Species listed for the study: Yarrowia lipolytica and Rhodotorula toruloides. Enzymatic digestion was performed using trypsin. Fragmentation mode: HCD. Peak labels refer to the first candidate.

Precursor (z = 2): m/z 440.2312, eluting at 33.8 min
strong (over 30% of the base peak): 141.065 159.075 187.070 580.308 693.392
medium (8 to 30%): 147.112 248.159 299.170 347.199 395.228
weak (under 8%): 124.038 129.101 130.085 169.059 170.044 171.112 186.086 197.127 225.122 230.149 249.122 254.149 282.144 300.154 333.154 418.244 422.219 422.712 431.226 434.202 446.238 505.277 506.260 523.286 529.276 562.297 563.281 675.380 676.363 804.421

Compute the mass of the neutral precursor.
878.448 Da, which is the difference m/z − 1.00728 multiplied by 2.

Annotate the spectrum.
147.11 [y1 +K] | 248.16 [y2 +T] | 395.23 [y3 +F] | 523.29 [y4 +Q] | 580.31 [y5 +G] | 693.39 [y6 +L] | 347.20 [y6++] | 187.07 [b2 +GE] | 300.15 [b3 +L] | 129.10 [y1-H2O] | 130.09 [y1-NH3] | 230.15 [y2-H2O] | 505.28 [y4-H2O] | 506.26 [y4-NH3] | 562.30 [y5-H2O] | 563.28 [y5-NH3] | 675.38 [y6-H2O] | 676.36 [y6-NH3] | 804.42 [y7-H2O] | 169.06 [b2-H2O] | 282.14 [b3-H2O] | 159.08 [a2] | 431.23 [precursor-H2O++] | 171.11 [int. LG] | 186.09 [int. GQ] | 249.12 [int. FT] | 299.17 [int. LGQ] | 333.15 [int. GQF] | 434.20 [int. GQFT] | 446.24 [int. LGQF]

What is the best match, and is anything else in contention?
{"GELGQFTK": "very high"}

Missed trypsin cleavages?
No.

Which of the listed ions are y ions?
y1, y2, y3, y4, y5 and y6.

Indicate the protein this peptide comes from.
BY PROTMAP: gi|647397055|emb|CDR39823.1| RHTO0S04e10198g1_1 [Rhodosporidium toruloides] (FGENESH: predicted gene_1.416, A0A0K3C7T5, Rhodotorula toruloides), residues 66 to 73; the same sequence is also encoded elsewhere (other genes: 3).